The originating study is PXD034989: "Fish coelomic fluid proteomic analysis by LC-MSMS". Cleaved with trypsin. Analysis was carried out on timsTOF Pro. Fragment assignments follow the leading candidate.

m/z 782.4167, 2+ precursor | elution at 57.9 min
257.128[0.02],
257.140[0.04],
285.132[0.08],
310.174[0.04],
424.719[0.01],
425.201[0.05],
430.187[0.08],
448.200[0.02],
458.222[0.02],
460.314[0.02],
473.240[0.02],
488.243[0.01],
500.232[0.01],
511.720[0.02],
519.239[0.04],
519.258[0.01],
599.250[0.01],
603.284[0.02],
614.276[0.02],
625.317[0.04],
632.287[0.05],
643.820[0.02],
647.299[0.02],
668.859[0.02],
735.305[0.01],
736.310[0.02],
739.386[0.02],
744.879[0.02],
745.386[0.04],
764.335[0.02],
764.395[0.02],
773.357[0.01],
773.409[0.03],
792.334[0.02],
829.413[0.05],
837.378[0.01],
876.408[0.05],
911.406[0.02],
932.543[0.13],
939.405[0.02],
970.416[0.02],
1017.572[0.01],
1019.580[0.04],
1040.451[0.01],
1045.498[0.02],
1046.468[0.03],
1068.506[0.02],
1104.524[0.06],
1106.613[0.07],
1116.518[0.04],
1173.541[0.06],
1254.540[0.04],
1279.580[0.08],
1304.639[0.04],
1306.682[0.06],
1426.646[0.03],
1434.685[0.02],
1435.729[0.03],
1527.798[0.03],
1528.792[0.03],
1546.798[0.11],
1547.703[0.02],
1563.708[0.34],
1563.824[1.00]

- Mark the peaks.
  [(458.222, "b4+"), (460.314, "y4+"), (473.240, "int(PFVE)"), (488.243, "b9++"), (614.276, "b6-H2O+"), (632.287, "b6+"), (643.820, "b12-H2O++"), (773.409, "p-H2O++"), (876.408, "b8+"), (932.543, "y8+"), (1019.580, "y9+"), (1104.524, "b10+"), (1106.613, "y10+"), (1173.541, "b11-H2O+"), (1304.639, "b12+"), (1306.682, "y12+"), (1435.729, "y13+"), (1563.824, "p+")]

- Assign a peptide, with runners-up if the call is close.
  KEAESSPFVESLLK
Confidence: 99%
Further peaks fit a co-eluting peptide: HFYASEGFTVDYK [z=2] - b2+ 285.132, y2+ 310.174, y3+ 425.201, b3+ 448.200, y5+ 625.317, b6+ 735.305, b7+ 792.334, y7+ 829.413, b8+ 939.405, b9+ 1040.451, y10+ 1116.518, b11+ 1254.540, y11+ 1279.580, y12+ 1426.646